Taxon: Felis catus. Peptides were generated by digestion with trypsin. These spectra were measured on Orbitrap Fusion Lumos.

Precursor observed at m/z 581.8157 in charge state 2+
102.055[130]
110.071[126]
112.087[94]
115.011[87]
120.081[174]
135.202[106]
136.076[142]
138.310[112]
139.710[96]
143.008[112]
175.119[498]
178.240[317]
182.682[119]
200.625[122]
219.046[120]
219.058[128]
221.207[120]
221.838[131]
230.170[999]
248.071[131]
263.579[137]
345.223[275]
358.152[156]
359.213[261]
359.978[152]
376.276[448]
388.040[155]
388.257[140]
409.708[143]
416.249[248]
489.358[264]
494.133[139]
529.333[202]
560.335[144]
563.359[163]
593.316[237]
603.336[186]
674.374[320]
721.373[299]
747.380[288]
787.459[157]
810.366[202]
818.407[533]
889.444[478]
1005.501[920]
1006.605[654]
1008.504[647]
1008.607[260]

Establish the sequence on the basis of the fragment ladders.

The 2+ precursor at m/z 581.8157 corresponds to a neutral mass of 1161.617 Da.

y ions in order from the C-terminus, measured from water plus a proton (19.018):
y1 175.119: +156.101 = R
y3 345.223: +170.104 = a gap, perhaps A + V, or G + L/I
y 747.380: +402.157 = a gap (residues unknown)
From the last y ion up to MH+: 415.24 = W with the terminal +229.16

In the b series, reading runs from the N-terminus and begins at a proton (1.007):
b1 416.249: +415.242 = W with the terminal +229.16
b2 529.333: +113.084 = L/I
b4 818.407: +289.074 = a gap, perhaps C(+57.02) + E
b5 889.444: +71.037 = A
Whole peptide (MH+, less water) minus the last b ion: 255.17 = a gap, perhaps R + V

b 889.444 plus y 175.119 differs from the neutral mass plus two protons by 99.07 = V

That gives (+229.16)-WL[gap 289.074]AVR; these steps do not settle the rest. Any L could be I.

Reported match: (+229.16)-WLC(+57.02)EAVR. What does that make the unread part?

289.074 = C(+57.02)E (calculated 289.073)
Calculated mass 1161.617 Da; observed 1161.617 Da.

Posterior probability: 95%
Peak assignments: y1 +R at 175.119, y3 +AV at 345.223, y6 +LC(+57.02)E at 747.380, b1 +(+229.16)-W at 416.249, b2 +L at 529.333, b4 +C(+57.02)E at 818.407, b5 +A at 889.444, a1 at 388.257, E immonium at 102.055, R-NH3 immonium at 112.087, tag ion at 230.170